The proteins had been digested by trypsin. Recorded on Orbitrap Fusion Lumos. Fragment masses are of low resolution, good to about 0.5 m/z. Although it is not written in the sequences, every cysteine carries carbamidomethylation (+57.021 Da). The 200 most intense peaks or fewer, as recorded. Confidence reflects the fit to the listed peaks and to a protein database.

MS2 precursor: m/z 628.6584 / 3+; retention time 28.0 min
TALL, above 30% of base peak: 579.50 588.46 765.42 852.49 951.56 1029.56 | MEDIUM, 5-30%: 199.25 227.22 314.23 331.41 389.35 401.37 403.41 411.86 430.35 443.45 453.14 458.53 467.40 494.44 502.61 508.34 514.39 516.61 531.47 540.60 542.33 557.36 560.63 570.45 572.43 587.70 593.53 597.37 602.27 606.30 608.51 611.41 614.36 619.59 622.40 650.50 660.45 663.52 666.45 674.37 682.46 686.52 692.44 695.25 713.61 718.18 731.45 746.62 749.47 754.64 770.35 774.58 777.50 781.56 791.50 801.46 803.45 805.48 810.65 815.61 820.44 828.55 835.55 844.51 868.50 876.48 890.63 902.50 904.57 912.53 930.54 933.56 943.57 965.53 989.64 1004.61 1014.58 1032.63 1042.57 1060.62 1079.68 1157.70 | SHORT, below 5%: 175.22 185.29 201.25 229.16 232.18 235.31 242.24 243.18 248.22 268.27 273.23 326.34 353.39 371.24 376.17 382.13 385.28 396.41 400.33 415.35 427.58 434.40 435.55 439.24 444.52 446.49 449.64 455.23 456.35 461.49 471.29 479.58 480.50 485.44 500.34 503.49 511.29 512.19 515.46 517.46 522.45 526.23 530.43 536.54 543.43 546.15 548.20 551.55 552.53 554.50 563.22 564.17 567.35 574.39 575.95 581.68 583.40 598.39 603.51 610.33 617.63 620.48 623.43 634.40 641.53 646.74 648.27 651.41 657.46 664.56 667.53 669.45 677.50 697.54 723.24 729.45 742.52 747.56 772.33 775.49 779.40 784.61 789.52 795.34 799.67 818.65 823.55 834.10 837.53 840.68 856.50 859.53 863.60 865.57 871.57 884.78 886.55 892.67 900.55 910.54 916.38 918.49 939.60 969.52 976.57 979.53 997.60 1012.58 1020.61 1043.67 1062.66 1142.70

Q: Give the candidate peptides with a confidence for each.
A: RKDYELQVSDGYVVGR
Conf.: 99%

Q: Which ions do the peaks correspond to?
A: 175.22 -> y1 | 232.18 -> y2 | 400.33 -> b3 | 403.41 -> b6++ | 430.35 -> y4 | 467.40 -> b7++ or y9-H2O++ | 593.53 -> y5 | 650.50 -> y6 | 651.41 -> y6 isotope | 692.44 -> b5 | 765.42 -> y7 | 791.50 -> y14-H2O++ | 805.48 -> b6 | 852.49 -> y8 | 933.56 -> b7 | 951.56 -> y9 | 1014.58 -> b8-H2O | 1032.63 -> b8 | 1079.68 -> y10

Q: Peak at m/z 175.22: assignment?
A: Peak m/z 175.22 -> y1: the last residue (R), charge 1+.

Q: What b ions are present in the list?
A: b3, b5, b6, b7 and b8.

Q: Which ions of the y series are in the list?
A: y1, y2, y4, y5, y6, y7, y8, y9 and y10.

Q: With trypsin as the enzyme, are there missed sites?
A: 2, on the C-terminal side of R1 and K2.